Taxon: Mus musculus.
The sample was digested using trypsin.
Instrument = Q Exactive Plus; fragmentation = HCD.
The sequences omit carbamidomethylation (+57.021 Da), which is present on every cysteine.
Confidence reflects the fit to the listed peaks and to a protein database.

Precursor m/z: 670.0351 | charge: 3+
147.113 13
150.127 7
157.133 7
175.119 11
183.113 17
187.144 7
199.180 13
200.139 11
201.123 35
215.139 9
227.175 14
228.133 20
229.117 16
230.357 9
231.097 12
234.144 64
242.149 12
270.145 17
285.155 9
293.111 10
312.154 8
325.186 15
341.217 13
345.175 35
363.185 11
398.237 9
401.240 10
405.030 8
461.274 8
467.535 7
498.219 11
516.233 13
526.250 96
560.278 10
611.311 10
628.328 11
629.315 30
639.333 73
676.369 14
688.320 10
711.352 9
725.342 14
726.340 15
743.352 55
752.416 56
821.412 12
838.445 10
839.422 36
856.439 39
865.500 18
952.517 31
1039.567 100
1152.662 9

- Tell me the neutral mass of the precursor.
  M = (m/z − 1.00728) × 3 = 2007.083 Da.

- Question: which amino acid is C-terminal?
  Residue: lysine (K).

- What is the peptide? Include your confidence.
  LDTEGINLLSSLLLYESK
How sure: almost certain
Other possibilities: none found

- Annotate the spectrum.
  m/z 147.11: y1
m/z 234.14: y2
m/z 363.19: y3
m/z 526.25: y4
m/z 639.33: y5
m/z 752.42: y6
m/z 865.50: y7
m/z 1039.57: y9
m/z 1152.66: y10
m/z 229.12: b2
m/z 516.23: b5
m/z 629.32: b6
m/z 743.35: b7
m/z 856.44: b8
m/z 345.18: y3-H2O
m/z 312.15: b3-H2O
m/z 498.22: b5-H2O
m/z 611.31: b6-H2O
m/z 725.34: b7-H2O
m/z 726.34: b7-NH3
m/z 839.42: b8-NH3
m/z 201.12: a2
m/z 199.18: internal LL-CO
m/z 200.14: internal IN-CO
m/z 227.18: internal LL
m/z 228.13: internal IN
m/z 231.10: internal TE
m/z 285.16: internal GIN
m/z 293.11: internal YE
m/z 341.22: internal INL
m/z 398.24: internal GINL
m/z 401.24: internal LLSS

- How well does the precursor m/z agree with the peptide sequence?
  +2.9 ppm, based on a calculated m/z of 670.0331.